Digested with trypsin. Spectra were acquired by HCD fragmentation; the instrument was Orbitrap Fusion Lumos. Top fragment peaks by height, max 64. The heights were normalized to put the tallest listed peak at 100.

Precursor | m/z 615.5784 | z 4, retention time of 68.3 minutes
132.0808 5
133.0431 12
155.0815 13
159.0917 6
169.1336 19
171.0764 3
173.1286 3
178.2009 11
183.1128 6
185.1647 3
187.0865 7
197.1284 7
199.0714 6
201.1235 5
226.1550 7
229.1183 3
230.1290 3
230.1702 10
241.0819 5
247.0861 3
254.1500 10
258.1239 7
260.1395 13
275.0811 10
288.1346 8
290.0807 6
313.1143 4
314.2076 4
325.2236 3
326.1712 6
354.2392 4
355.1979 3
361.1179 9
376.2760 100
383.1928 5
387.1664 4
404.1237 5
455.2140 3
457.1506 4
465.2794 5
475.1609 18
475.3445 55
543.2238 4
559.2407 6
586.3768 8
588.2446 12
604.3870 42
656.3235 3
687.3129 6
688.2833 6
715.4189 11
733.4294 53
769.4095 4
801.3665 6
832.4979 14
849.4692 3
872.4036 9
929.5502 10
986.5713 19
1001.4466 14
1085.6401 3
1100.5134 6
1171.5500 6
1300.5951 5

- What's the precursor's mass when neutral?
  Neutral mass = 4 × (m/z − 1.00728) = 2458.284 Da.

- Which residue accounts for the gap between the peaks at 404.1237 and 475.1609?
  Between the peaks lies a gap of 71.0372, matching alanine (A), for which the residue mass is 71.0371.

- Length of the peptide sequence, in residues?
  It contains 22 residues.

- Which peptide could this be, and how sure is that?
  GGC[Carbamidomethyl]EAIVDTGTSLLVGPVEEVK[TMT6plex]
ID confidence: almost certain, 99%

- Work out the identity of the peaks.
  376.28: y1 +K[TMT6plex]; 475.34: y2 +V; 604.39: y3 +E; 733.43: y4 +E; 832.50: y5 +V; 929.55: y6 +P; 465.28: y6++; 986.57: y7 +G; 1085.64: y8 +V; 275.08: b3 +GGC[Carbamidomethyl]; 404.12: b4 +E; 475.16: b5 +A; 588.24: b6 +I; 687.31: b7 +V; 586.38: y3-H2O; 715.42: y4-H2O; 457.15: b5-H2O; 247.09: a3; 155.08: internal GP; 169.13: internal PV-CO; 173.13: internal SL-CO; 183.11: internal SL-H2O; 197.13: internal PV; 201.12: internal SL; 229.12: internal VE; 254.15: internal VGP; 290.08: internal C[Carbamidomethyl]E; 314.21: internal SLL; 326.17: internal PVE; 361.12: internal C[Carbamidomethyl]EA; 383.19: internal GPVE; 455.21: internal PVEE; 133.04: immonium C(cam); 230.17: whole tag

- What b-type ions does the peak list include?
  b3, b4, b5, b6 and b7.

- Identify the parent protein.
  Cathepsin D (Ctsd, P18242), residues 286 to 307; the same sequence is also encoded elsewhere (other genes: 1).

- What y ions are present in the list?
  y1, y2, y3, y4, y5, y6, y7 and y8.

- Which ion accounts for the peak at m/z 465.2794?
  What appears at m/z 465.2794 is y6++, namely the last 6 residues (PVEEVK), charge 2+.